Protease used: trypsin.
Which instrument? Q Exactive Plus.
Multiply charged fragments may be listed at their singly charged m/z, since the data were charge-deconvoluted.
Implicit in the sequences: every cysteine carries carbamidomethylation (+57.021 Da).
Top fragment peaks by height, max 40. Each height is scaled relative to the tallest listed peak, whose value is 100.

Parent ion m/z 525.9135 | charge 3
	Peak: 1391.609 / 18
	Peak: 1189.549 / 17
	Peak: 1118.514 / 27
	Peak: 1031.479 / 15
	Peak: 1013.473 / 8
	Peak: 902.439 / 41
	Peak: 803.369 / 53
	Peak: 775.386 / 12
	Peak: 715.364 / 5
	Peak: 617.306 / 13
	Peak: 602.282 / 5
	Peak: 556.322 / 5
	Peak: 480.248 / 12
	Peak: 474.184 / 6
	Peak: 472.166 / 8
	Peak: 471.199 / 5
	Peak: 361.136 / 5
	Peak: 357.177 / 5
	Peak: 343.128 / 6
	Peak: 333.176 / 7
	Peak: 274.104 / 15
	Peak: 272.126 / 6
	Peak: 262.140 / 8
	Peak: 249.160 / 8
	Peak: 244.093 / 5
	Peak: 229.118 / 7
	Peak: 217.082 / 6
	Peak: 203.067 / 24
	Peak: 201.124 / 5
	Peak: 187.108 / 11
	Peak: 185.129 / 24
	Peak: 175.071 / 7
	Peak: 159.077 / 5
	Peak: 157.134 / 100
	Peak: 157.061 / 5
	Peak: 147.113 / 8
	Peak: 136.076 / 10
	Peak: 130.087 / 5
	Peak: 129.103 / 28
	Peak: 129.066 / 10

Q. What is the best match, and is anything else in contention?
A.
1. AISDASEVGEHFADK (0.99)

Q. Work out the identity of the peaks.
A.
129.103 → y1-H2O
130.087 → y1-NH3
147.113 → y1
157.134 → a2
159.077 → AS internal
175.071 → SD-CO internal
185.129 → b2
201.124 → IS internal
203.067 → SD internal
217.082 → SE internal
229.118 → EV internal
262.140 → y2
274.104 → SDA internal
333.176 → y3
361.136 → SDAS internal
471.199 → GEHF internal
480.248 → y4
617.306 → y5
803.369 → y7
902.439 → y8
1013.473 → y9-H2O
1031.479 → y9
1118.514 → y10
1189.549 → y11
1391.609 → y13